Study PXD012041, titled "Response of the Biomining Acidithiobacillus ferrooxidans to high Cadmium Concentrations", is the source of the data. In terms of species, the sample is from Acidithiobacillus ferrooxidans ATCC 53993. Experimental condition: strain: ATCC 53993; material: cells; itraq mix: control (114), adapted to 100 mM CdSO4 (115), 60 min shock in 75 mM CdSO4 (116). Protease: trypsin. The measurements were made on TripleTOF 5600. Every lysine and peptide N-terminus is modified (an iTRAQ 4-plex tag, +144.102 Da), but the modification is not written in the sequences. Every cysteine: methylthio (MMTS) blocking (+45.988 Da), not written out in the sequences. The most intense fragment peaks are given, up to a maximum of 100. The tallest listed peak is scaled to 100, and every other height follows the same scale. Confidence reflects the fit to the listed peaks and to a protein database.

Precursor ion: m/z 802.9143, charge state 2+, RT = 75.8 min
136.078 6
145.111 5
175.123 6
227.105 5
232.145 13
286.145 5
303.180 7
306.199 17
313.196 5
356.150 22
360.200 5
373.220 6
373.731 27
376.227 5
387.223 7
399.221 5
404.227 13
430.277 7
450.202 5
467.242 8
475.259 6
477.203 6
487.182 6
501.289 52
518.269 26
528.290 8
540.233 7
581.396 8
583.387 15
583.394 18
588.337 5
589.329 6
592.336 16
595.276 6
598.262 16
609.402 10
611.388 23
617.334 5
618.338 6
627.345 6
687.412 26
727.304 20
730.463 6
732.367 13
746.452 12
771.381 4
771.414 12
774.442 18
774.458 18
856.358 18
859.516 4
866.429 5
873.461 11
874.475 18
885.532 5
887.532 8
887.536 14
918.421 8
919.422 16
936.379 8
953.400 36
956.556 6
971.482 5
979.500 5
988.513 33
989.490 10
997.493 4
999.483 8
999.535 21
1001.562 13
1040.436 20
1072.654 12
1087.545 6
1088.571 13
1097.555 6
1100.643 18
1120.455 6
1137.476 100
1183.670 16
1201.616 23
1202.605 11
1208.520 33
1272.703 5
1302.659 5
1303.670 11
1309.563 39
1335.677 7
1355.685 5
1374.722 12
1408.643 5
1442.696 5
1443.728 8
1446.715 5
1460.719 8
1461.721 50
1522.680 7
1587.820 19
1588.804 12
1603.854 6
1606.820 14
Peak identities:
| m/z | ion |
|---|---|
| 475.259 | y5 |
| 588.337 | y6 |
| 687.412 | y7 |
| 988.513 | y10 |
| 1302.659 | y13 |
| 232.145 | b1 |
| 303.180 | b2 |
| 404.227 | b3 |
| 518.269 | b4 |
| 617.334 | b5 |
| 732.367 | b6 |
| 918.421 | b8 |
| 1201.616 | b11 |
| 971.482 | y10-NH3 |
| 1355.685 | y14-H2O |
| 999.483 | b9-H2O |
| 376.227 | a3 |
| 145.111 | cleaved tag |
Peptide call: SATNVDADVLAAASR
Confidence: near certain, 99%
Calculated monoisotopic mass: 1603.8287 Da
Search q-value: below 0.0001
Protein's organism: Acidithiobacillus ferrooxidans
Order not shown by the fragments: A7-D8, A12-R15
Probable second peptide in the scan: KGHYLNVTAPSPEEMYER, charge 3, m/z 803.74; its peaks: y4 598.262, b3 611.388, y5 727.304, b5 887.532, y7 953.400, y8 1040.436, b7 1100.643, y10 1208.520, y11 1309.563, y12 1408.643, y13 1522.680